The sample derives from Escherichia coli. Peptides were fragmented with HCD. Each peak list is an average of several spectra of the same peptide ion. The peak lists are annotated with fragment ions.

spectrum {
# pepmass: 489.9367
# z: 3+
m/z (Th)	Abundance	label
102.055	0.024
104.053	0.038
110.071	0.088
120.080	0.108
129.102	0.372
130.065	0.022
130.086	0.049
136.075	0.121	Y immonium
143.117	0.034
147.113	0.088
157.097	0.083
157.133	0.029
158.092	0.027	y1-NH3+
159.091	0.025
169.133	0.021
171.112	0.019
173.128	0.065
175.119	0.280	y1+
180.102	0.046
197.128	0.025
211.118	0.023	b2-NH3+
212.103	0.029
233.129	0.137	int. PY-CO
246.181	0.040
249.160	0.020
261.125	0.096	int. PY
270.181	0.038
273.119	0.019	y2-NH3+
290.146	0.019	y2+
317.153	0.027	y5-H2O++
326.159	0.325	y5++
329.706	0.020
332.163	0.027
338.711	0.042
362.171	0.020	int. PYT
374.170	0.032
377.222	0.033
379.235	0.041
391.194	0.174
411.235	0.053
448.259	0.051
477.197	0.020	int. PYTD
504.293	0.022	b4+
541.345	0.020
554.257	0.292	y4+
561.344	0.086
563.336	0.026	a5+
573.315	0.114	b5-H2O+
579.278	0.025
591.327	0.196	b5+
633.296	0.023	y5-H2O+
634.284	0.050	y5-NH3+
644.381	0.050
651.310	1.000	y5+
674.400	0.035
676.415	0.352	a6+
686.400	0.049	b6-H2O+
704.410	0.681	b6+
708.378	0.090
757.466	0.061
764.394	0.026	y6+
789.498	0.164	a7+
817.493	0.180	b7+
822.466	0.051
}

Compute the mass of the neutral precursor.
1466.788 Da, found by subtracting 1.00728 from the m/z and multiplying the difference by 3.

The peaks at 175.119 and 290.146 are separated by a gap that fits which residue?
The gap is 115.027, which matches aspartate (D), residue mass 115.027.

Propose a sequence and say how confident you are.
ARYLSLLPYTDR
Reliability: very high, 99%

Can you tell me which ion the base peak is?
The annotation at m/z 651.310 is y5+, which stands for the last 5 residues (PYTDR), charge 1+.

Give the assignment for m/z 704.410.
m/z 704.410: b6+, the first 6 residues (ARYLSL), charge 1+.

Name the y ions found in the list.
y1, y2, y4, y5 and y6.